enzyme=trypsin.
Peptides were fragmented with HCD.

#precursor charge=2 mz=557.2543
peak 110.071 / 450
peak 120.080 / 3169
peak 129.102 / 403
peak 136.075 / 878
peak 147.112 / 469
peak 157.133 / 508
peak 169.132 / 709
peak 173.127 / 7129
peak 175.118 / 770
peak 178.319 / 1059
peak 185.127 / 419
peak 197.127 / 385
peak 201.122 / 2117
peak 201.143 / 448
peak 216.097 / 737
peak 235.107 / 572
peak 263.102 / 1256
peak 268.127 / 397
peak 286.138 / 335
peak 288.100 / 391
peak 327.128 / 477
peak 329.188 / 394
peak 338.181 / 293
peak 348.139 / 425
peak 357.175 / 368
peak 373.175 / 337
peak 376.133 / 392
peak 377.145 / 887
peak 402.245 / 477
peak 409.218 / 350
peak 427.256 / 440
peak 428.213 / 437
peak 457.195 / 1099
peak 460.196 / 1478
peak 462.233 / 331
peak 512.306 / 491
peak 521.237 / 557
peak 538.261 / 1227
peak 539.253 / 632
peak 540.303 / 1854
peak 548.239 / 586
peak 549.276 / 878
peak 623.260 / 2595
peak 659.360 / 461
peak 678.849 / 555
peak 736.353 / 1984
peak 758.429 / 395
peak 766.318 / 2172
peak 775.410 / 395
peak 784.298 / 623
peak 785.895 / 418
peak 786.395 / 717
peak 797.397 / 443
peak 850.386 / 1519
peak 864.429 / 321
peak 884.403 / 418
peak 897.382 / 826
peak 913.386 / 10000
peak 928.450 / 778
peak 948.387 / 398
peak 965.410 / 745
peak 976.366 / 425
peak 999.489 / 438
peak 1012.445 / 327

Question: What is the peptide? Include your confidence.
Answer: TVFC[+125.0477]EAYR, firm

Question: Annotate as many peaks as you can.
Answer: {"913.386": "y6", "173.127": "a2", "120.080": "imm. F", "766.318": "y5", "201.122": "b2", "538.261": "y4", "457.195": "y6^2", "136.075": "imm. Y", "175.118": "y1", "235.107": "internal AY", "521.237": "y4-NH3", "348.139": "internal FC[+125.0477]-CO", "376.133": "internal FC[+125.0477]", "409.218": "y3", "1012.445": "y7", "338.181": "y2"}

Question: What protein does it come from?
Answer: Putative signal sequence binding protein (FGENESH: predicted gene_9.52, A0A0K3CK94, Rhodotorula toruloides), residues 909 to 916.